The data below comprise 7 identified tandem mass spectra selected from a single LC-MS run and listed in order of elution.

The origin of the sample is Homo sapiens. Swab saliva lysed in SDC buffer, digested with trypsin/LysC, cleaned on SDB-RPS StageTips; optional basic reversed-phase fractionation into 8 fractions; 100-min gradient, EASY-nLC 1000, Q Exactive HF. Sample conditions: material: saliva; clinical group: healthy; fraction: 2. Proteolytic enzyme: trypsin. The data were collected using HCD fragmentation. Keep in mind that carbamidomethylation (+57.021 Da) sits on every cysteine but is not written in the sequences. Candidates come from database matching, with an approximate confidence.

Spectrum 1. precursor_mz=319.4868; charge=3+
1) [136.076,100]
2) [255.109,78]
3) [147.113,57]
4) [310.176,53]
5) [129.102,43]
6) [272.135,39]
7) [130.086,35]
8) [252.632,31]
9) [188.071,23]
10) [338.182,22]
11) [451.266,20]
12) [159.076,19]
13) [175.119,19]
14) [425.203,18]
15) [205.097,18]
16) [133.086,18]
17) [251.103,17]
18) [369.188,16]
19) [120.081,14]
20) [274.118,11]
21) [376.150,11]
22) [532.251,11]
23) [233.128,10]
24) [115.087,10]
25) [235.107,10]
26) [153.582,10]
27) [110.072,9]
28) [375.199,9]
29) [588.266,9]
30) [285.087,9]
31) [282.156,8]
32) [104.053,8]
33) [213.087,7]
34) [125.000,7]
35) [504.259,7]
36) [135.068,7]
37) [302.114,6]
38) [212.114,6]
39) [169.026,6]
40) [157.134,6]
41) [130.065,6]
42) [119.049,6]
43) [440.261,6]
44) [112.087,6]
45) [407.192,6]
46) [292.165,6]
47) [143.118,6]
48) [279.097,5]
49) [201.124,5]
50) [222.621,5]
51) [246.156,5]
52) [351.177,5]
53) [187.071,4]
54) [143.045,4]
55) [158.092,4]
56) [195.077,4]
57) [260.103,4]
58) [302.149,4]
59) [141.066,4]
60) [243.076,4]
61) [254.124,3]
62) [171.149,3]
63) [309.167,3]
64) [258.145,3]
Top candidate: DRPYDYK
Assignment confidence: secure
Chemical formula: C43H61N11O14; Share of listed intensity explained: 56%; Protein's organism: Homo sapiens; Measured neutral mass: 955.439 Da
Peak assignments:
147.113	y1
310.176	y2
425.203	y3
588.266	y4
272.135	b2
369.188	b3
532.251	b4
129.102	y1-H2O
130.086	y1-NH3
292.165	y2-H2O
407.192	y3-H2O
254.124	b2-H2O
255.109	b2-NH3
351.177	b3-H2O
504.259	a4
251.103	internal-YD-CO
279.097	internal-YD
376.150	internal-PYD
112.087	imm. R-NH3
136.076	imm. Y

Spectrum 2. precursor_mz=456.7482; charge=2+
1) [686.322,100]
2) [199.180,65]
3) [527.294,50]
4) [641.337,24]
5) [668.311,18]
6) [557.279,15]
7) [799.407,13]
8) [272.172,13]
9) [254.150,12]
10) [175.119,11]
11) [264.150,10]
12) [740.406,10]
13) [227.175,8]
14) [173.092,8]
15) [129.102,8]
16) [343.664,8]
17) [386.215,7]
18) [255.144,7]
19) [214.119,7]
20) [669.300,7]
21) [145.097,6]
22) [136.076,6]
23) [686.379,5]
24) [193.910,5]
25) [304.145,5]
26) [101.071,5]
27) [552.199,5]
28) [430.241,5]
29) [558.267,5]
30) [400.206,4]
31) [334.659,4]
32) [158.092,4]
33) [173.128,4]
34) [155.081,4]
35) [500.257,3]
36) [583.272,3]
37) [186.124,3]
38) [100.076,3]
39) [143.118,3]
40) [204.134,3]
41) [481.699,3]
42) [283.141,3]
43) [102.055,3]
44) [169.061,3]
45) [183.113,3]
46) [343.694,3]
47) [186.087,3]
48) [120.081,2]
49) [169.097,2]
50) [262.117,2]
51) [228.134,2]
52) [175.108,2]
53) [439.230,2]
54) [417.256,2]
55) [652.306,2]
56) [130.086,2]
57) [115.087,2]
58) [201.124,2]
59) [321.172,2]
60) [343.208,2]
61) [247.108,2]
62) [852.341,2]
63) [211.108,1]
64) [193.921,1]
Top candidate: LIQ(deam)GNNPR
Assignment confidence: secure
Chemical formula: C38H65N13O13; Share of listed intensity explained: 49%; Protein's organism: Homo sapiens; Measured neutral mass: 911.482 Da
Peak assignments:
175.119	y1
272.172	y2
386.215	y3
500.257	y4
557.279	y5
686.322	y6
343.664	y6(2+)
799.407	y7
400.206	y7(2+)
227.175	b2
158.092	y1-NH3
255.144	y2-NH3
669.300	y6-NH3
199.180	a2

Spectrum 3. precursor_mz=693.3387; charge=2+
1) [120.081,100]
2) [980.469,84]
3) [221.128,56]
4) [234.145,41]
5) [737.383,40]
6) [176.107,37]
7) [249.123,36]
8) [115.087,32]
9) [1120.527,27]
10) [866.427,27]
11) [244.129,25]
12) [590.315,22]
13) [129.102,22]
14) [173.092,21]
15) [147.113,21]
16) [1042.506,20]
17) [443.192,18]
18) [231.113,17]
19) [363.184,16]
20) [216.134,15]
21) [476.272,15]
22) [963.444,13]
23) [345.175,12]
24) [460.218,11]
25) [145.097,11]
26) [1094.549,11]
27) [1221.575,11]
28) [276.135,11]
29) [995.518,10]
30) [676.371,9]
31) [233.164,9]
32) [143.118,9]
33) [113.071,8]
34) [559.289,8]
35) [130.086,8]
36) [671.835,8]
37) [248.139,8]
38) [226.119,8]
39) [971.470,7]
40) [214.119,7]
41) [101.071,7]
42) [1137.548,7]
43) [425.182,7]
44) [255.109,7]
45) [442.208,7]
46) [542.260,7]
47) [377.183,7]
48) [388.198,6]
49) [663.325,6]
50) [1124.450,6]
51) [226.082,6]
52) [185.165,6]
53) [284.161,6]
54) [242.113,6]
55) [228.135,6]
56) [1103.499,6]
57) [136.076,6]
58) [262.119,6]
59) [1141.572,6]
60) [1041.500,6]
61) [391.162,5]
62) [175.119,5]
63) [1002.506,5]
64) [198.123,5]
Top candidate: FTR(cit)NEFNLESK
Assignment confidence: secure
Chemical formula: C61H92N16O21; Share of listed intensity explained: 59%; Measured neutral mass: 1384.663 Da
Peak assignments:
147.113	y1
234.145	y2
363.184	y3
476.272	y4
590.315	y5
737.383	y6
866.427	y7
980.469	y8
1137.548	y9
249.123	b2
129.102	y1-H2O
130.086	y1-NH3
216.134	y2-H2O
345.175	y3-H2O
963.444	y8-NH3
1120.527	y9-NH3
231.113	b2-H2O
388.198	b3-H2O
221.128	a2
228.135	internal-NL
262.119	internal-FN
391.162	internal-NEF
120.081	imm. F

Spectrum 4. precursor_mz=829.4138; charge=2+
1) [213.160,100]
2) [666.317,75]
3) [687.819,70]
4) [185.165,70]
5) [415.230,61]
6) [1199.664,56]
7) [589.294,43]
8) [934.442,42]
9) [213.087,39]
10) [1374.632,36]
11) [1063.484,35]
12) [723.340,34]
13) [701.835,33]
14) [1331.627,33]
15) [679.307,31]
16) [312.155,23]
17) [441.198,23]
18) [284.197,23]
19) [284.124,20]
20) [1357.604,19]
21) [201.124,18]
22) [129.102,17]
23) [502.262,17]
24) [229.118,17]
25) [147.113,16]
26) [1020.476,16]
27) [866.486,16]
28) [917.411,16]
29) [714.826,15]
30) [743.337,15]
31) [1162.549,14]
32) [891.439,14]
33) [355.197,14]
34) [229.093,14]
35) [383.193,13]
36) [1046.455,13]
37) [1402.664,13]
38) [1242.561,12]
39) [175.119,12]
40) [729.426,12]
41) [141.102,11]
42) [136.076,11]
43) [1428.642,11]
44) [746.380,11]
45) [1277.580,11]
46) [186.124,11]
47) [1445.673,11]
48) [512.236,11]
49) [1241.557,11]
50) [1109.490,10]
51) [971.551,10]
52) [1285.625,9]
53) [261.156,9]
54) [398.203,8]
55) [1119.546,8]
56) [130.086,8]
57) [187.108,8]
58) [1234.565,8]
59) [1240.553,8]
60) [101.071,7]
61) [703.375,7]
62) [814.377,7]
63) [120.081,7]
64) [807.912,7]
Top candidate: LVAPDVEGMR(cit)SSPGNK
Assignment confidence: secure
Chemical formula: C69H116N20O25S; Share of listed intensity explained: 65%; Protein's organism: Homo sapiens; Measured neutral mass: 1656.813 Da
Peak assignments:
147.113	y1
261.156	y2
415.230	y4
502.262	y5
589.294	y6
746.380	y7
934.442	y9
1063.484	y10
1162.549	y11
1277.580	y12
1374.632	y13
687.819	y13(2+)
1445.673	y14
723.340	y14(2+)
213.160	b2
284.197	b3
129.102	y1-H2O
130.086	y1-NH3
398.203	y4-NH3
917.411	y9-NH3
1046.455	y10-NH3
1357.604	y13-NH3
679.307	y13-NH3(2+)
1428.642	y14-NH3
714.826	y14-NH3(2+)
185.165	a2
201.124	internal-VE-CO
213.087	internal-PD
229.118	internal-VE
284.124	internal-APD
312.155	internal-PDV
383.193	internal-VAPD
441.198	internal-PDVE

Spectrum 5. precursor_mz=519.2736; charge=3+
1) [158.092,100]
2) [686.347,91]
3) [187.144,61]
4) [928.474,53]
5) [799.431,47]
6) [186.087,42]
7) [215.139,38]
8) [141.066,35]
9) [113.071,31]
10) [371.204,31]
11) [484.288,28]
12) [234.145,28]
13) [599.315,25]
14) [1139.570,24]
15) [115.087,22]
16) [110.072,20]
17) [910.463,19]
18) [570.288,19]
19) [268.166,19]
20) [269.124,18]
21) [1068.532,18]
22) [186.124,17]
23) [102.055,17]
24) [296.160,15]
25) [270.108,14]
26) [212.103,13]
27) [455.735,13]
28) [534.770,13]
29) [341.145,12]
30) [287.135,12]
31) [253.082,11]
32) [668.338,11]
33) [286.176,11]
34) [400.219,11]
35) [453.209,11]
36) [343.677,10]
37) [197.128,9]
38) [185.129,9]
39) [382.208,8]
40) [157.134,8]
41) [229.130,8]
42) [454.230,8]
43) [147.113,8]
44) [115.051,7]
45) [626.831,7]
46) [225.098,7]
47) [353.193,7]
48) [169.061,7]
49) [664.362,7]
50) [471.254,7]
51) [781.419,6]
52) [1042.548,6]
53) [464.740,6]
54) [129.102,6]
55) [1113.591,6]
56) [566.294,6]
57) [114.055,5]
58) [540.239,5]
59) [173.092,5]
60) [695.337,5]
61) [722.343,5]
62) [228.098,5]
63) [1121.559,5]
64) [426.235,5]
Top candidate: NATLAR(cit)ELSDLHSK
Assignment confidence: secure
Chemical formula: C65H110N20O24; Share of listed intensity explained: 80%; Protein's organism: Homo sapiens; Measured neutral mass: 1554.799 Da
Peak assignments:
147.113	y1
234.145	y2
371.204	y3
484.288	y4
599.315	y5
686.347	y6
343.677	y6(2+)
799.431	y7
928.474	y8
464.740	y8(2+)
186.087	b2
287.135	b3
400.219	b4
471.254	b5
129.102	y1-H2O
353.193	y3-H2O
668.338	y6-H2O
781.419	y7-H2O
910.463	y8-H2O
455.735	y8-H2O(2+)
1068.532	y9-NH3
534.770	y9-NH3(2+)
1139.570	y10-NH3
570.288	y10-NH3(2+)
626.831	y11-NH3(2+)
169.061	b2-NH3
269.124	b3-H2O
270.108	b3-NH3
382.208	b4-H2O
454.230	b5-NH3
158.092	a2
157.134	internal-LA-CO
173.092	internal-AT
185.129	internal-LA
187.144	internal-TL-CO
197.128	internal-TL-H2O
215.139	internal-TL
225.098	internal-HS
229.130	internal-AR(cit)
268.166	internal-ATL-H2O
286.176	internal-ATL
453.209	internal-SDLH
102.055	imm. E
110.072	imm. H

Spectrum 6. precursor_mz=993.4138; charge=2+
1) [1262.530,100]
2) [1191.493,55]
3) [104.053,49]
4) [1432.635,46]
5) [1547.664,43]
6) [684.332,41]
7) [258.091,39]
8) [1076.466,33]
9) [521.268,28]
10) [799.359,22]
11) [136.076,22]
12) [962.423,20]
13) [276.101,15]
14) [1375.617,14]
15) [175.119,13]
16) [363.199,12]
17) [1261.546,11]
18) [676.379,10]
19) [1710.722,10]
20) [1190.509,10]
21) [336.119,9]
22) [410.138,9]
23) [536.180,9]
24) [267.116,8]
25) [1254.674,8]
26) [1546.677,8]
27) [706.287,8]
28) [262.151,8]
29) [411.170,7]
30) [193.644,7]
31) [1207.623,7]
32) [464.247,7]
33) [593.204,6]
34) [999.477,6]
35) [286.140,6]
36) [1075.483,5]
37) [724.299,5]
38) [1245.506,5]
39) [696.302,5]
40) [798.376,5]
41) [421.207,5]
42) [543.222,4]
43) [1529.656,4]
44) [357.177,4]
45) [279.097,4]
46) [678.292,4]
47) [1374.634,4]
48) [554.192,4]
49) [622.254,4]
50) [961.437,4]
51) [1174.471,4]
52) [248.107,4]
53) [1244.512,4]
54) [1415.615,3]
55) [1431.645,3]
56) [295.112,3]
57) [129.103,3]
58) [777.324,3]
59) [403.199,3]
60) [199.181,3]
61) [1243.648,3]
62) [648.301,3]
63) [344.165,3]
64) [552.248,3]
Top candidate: GSMYDGLADNYN(deam)YGTTSR
Assignment confidence: secure
Chemical formula: C83H120N22O33S; Share of listed intensity explained: 84%; Protein's organism: Homo sapiens; Measured neutral mass: 1984.813 Da
Peak assignments:
175.119	y1
262.151	y2
363.199	y3
464.247	y4
521.268	y5
684.332	y6
799.359	y7
962.423	y8
1076.466	y9
1191.493	y10
1262.530	y11
1375.617	y12
1432.635	y13
1547.664	y14
1710.722	y15
276.101	b3
554.192	b5
724.299	b7
1174.471	y10-NH3
1244.512	y11-H2O
1245.506	y11-NH3
1415.615	y13-NH3
1529.656	y14-H2O
258.091	b3-H2O
536.180	b5-H2O
593.204	b6-H2O
706.287	b7-H2O
777.324	b8-H2O
248.107	a3
696.302	a7
267.116	internal-MY-CO
279.097	internal-YD
286.140	internal-DGL
295.112	internal-MY
336.119	internal-YDG
357.177	internal-DGLA
410.138	internal-MYD
104.053	imm. M
136.076	imm. Y

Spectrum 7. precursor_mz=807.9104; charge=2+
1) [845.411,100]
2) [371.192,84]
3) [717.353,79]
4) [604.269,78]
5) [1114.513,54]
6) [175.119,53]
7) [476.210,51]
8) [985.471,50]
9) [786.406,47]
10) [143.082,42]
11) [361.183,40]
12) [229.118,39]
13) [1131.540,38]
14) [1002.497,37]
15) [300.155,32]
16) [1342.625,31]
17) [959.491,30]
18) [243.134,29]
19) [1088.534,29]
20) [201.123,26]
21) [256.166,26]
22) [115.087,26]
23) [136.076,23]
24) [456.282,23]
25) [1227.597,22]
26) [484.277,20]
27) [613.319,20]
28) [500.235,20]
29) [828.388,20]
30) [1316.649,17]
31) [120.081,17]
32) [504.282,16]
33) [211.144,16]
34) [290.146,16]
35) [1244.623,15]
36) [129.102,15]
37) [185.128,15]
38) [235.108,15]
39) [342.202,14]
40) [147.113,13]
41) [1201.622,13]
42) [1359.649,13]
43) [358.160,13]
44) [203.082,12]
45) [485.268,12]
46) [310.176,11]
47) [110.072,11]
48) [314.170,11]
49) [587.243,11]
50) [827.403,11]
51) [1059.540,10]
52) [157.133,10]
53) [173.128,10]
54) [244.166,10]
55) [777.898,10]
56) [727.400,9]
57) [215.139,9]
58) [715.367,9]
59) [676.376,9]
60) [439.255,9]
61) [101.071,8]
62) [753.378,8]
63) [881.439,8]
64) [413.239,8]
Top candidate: AALDLER(cit)QIQDADR
Assignment confidence: secure
Chemical formula: C66H111N21O26; Share of listed intensity explained: 74%; Protein's organism: Homo sapiens; Measured neutral mass: 1613.806 Da
Peak assignments:
175.119	y1
290.146	y2
361.183	y3
476.210	y4
604.269	y5
717.353	y6
845.411	y7
1002.497	y8
1131.540	y9
1244.623	y10
1359.649	y11
143.082	b2
256.166	b3
371.192	b4
484.277	b5
613.319	b6
587.243	y5-NH3
827.403	y7-H2O
828.388	y7-NH3
985.471	y8-NH3
1114.513	y9-NH3
1227.597	y10-NH3
1342.625	y11-NH3
753.378	b7-NH3
881.439	b8-NH3
115.087	a2
456.282	a5
157.133	internal-AL-CO
185.128	internal-AL
201.123	internal-LD-CO
215.139	internal-LE-CO
229.118	internal-LD
243.134	internal-LE
300.155	internal-ALD
342.202	internal-LDL
358.160	internal-DLE
413.239	internal-ALDL
101.071	imm. Q